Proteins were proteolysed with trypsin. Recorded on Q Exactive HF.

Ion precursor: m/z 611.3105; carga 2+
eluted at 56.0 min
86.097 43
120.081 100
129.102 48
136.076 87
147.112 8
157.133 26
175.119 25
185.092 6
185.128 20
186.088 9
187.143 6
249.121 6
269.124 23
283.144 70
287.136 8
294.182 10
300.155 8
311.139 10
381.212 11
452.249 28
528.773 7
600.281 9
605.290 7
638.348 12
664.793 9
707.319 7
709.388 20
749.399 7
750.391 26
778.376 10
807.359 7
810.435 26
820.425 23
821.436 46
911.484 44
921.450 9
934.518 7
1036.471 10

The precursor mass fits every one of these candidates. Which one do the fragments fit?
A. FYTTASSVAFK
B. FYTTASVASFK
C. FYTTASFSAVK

B: FYTTASVASFK. The b and y ions that match come to 7 for A, 9 for B and 6 for C.

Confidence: very strong, 99%
Peak identities: 147.11 = y(1) | 294.18 = y(2) | 381.21 = y(3) | 452.25 = y(4) | 638.35 = y(6) | 709.39 = y(7) | 810.44 = y(8) | 911.48 = y(9) | 311.14 = b(2) | 129.10 = y(1)-H2O | 528.77 = y(10)-H2O²⁺ | 283.14 = a(2) | 120.08 = imm. F | 136.08 = imm. Y